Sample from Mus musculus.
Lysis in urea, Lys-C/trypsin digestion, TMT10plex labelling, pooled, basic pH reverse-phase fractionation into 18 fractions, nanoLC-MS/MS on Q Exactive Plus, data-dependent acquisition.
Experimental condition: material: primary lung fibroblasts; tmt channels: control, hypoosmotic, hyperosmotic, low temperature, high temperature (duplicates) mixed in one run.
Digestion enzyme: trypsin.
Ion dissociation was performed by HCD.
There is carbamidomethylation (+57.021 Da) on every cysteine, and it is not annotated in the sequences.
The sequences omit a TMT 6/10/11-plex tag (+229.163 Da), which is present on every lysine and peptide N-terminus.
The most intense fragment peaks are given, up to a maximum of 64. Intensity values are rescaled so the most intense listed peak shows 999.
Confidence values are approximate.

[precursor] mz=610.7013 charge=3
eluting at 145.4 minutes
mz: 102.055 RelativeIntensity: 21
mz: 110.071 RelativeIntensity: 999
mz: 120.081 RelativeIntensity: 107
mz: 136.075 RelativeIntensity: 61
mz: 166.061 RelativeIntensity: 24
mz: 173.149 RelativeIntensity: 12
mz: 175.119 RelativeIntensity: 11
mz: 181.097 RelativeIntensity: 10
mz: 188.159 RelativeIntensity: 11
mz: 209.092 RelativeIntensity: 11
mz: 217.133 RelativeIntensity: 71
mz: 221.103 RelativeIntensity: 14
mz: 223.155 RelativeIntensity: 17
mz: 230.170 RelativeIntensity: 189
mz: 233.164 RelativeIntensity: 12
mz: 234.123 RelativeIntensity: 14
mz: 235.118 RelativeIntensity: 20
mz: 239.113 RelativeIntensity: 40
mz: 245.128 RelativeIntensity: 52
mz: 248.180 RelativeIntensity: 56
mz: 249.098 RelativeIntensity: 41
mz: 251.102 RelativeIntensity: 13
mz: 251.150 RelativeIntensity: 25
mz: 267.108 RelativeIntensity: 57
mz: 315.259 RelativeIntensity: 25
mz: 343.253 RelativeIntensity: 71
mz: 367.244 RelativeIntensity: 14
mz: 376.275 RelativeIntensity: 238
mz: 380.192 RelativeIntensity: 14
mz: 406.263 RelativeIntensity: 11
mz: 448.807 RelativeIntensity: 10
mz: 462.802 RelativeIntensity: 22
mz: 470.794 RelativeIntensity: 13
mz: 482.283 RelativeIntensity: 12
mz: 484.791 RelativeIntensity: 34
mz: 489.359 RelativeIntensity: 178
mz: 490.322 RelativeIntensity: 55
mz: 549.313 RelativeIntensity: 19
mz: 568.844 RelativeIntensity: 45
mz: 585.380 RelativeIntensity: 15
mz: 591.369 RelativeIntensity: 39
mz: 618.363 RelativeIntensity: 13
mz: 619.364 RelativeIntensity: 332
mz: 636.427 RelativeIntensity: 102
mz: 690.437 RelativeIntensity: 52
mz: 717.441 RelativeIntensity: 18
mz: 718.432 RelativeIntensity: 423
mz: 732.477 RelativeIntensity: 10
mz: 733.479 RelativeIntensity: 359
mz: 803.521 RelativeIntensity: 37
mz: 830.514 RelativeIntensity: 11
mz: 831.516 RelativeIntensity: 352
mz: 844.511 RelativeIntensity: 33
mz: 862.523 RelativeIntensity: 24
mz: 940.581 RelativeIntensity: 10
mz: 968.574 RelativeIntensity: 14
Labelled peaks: 376.275 -> y1, 489.359 -> y2, 636.427 -> y3, 733.479 -> y4, 367.244 -> y4++, 862.523 -> y5, 343.253 -> b1, 490.322 -> b2, 619.364 -> b3, 718.432 -> b4, 831.516 -> b5, 968.574 -> b6, 484.791 -> b6++, 549.313 -> b7++, 844.511 -> y5-H2O, 315.259 -> a1, 591.369 -> a3, 690.437 -> a4, 803.521 -> a5, 940.581 -> a6, 217.133 -> internal-PF-CO, 223.155 -> internal-LH-CO, 239.113 -> internal-HE-CO, 245.128 -> internal-PF, 249.098 -> internal-HE-H2O, 251.150 -> internal-LH, 267.108 -> internal-HE, 380.192 -> internal-LHE, 102.055 -> Imm-E, 110.071 -> Imm-H, 120.081 -> Imm-F, 230.170 -> intact tag
Sequence: LFEVLHEPFLK
Est. probability: 99%
PTMs: only the fixed ones
Theoretical neutral mass: 1829.0857 Da
Precursor error: -2.0 ppm
Bond coverage: 10 of 10
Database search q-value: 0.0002